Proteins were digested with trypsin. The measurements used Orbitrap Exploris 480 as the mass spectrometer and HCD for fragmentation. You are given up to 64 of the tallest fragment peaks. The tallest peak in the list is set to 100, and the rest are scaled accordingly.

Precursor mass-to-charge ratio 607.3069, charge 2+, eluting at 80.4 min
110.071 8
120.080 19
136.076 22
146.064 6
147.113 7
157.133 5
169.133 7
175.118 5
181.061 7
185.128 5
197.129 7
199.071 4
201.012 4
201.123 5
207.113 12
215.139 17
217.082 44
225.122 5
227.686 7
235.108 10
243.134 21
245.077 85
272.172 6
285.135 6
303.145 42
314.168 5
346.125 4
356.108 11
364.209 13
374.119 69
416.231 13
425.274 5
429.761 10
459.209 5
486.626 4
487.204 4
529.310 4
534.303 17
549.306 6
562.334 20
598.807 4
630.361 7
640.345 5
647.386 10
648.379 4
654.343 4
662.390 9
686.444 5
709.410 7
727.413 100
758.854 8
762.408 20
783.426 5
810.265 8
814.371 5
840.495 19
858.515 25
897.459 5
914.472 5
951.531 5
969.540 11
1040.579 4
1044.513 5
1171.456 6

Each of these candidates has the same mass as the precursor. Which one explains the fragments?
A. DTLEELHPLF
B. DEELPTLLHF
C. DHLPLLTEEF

B. A count of matched b and y ions gives 2 for A, 11 for B and 0 for C.

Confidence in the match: 99%
Peak annotations:
m/z 110.071: imm H
m/z 120.080: imm F
m/z 197.129: internal TL-H2O
m/z 215.139: internal TL
m/z 217.082: a2+
m/z 225.122: internal EL-H2O
m/z 243.134: internal EL
m/z 245.077: b2+
m/z 285.135: y2-H2O+
m/z 303.145: y2+
m/z 346.125: a3+
m/z 356.108: b3-H2O+
m/z 364.209: y6++
m/z 374.119: b3+
m/z 416.231: y3+
m/z 425.274: internal LPTL
m/z 459.209: a4+
m/z 487.204: b4+
m/z 529.310: y4+
m/z 562.334: internal PTLLH
m/z 630.361: y5+
m/z 727.413: y6+
m/z 840.495: y7+
m/z 951.531: y8-H2O+
m/z 969.540: y8+